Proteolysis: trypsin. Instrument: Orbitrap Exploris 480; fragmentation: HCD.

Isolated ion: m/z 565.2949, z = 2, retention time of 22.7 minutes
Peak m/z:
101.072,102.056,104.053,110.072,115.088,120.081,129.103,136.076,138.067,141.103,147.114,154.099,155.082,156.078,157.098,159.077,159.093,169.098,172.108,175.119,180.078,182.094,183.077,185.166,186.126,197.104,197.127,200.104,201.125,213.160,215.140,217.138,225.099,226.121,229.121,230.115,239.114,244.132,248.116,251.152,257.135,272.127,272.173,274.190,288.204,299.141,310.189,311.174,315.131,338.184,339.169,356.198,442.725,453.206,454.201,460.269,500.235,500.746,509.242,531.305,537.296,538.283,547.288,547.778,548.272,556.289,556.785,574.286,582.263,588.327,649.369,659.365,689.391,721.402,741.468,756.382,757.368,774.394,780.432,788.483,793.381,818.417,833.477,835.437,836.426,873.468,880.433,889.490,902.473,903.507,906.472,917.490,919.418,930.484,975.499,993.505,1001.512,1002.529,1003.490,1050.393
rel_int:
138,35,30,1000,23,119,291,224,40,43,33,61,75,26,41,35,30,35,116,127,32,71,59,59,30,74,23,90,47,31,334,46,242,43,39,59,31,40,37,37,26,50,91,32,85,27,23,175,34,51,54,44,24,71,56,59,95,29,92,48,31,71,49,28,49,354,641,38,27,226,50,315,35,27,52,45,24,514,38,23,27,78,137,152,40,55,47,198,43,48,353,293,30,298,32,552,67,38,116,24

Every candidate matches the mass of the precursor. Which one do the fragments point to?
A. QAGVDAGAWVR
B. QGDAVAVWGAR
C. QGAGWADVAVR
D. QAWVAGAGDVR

Answer: A

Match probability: 99%
Peak assignments: 175.119 = y1, 274.190 = y2, 460.269 = y3, 531.305 = y4, 588.327 = y5, 659.365 = y6, 774.394 = y7, 873.468 = y8, 930.484 = y9, 1001.512 = y10, 200.104 = b2, 356.198 = b4, 756.382 = y7-H2O, 757.368 = y7-NH3, 182.094 = b2-H2O, 183.077 = b2-NH3, 239.114 = b3-H2O, 338.184 = b4-H2O, 339.169 = b4-NH3, 453.206 = b5-H2O, 454.201 = b5-NH3, 582.263 = b7-NH3, 101.072 = a1, 172.108 = a2, 556.289 = parent-H2O++, 556.785 = parent-NH3++, 272.127 = int. GVD, 315.131 = int. DAGA, 159.093 = immonium W